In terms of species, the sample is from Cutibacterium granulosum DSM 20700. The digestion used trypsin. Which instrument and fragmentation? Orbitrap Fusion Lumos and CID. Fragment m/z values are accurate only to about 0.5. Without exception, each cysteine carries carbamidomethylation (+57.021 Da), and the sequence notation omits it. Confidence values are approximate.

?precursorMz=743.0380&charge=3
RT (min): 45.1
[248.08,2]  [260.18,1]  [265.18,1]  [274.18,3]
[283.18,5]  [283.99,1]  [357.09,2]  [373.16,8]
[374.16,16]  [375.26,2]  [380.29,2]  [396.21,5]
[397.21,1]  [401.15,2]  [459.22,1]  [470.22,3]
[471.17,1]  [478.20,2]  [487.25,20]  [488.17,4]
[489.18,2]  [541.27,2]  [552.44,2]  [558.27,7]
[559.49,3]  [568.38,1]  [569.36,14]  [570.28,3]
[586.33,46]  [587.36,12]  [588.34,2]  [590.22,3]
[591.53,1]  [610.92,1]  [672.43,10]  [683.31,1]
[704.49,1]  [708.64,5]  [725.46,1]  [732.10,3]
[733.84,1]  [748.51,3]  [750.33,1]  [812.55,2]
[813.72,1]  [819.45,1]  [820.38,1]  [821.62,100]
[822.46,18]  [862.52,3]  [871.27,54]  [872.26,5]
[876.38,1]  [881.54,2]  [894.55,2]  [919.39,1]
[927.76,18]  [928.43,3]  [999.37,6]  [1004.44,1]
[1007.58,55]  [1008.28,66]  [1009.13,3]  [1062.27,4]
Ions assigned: b3 = 374.16; b3 iso1 = 375.26; b4-NH3 = 470.22; b4-NH3 iso1 = 471.17; b4 = 487.25; b4 iso1 = 488.17; a5 = 558.27; b5-NH3 = 569.36; b5-NH3 iso1 = 570.28; b5 = 586.33; b5 iso1 = 587.36; y6 = 590.22; y21(3+) = 672.43; y8 = 748.51; y18-H2O(2+) = 812.55; y18(2+) = 821.62; y19(2+) = 871.27; y20(2+) = 927.76; b9 = 928.43; y21(2+) = 1007.58
Best candidate: NVCLVPSSAHGTNAASAALAGMK - 0.99
PTMs: only the fixed ones; Formula: C92H155N29O31S2; Monoisotopic mass: 2226.0885 Da; Share of listed intensity explained: 68%; Observed mass: 2226.092 Da